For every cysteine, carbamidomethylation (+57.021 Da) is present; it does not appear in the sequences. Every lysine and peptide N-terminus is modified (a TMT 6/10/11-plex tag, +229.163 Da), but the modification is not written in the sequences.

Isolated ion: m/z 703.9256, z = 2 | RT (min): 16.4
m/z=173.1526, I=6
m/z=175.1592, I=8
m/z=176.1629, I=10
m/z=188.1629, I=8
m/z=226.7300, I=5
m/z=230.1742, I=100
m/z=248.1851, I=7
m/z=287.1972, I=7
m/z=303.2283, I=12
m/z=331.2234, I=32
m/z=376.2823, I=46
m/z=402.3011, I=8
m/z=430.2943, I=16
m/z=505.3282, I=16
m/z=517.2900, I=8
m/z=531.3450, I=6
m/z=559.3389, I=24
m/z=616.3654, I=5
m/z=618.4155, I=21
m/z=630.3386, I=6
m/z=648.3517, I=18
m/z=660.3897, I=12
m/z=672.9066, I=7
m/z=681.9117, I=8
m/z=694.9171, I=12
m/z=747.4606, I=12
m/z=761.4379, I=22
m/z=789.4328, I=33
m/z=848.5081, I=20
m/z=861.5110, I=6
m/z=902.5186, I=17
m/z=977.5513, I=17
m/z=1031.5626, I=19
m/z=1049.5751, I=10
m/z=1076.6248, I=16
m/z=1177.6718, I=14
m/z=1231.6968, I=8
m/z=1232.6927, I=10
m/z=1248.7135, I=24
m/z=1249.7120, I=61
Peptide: TVETELEK (confidence 0.99)
Modifications: only the fixed ones
Molecular formula: C56[13C]8H109N11[15N]2O21
Calculated mass: 1405.8070 Da
Bond coverage: 7 of 7
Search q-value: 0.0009
From protein: Hypersensitive-induced response protein 2 (HIR2, Q9CAR7)
Position in protein: 127-134
Precursor neutral mass: 1405.837 Da
Labelled peaks: intact tag 230.1742, a1 303.2283, b1 331.2234, y1 376.2823, a2 402.3011, b2 430.2943, y2 505.3282, a3 531.3450, b3 559.3389, y3 618.4155, b4 660.3897, prec-18^2+ 694.9171, y4 747.4606, a5 761.4379, b5 789.4328, y5 848.5081, b6 902.5186, y6 977.5513, b7 1031.5626, y7 1076.6248

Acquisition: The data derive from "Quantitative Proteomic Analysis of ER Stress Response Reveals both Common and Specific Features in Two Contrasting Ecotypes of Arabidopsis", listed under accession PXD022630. Material from Arabidopsis thaliana was analysed. Sample details: material: whole seedlings. The enzyme used for digestion was trypsin. Instrument used: Q Exactive. Fragmentation used: HCD.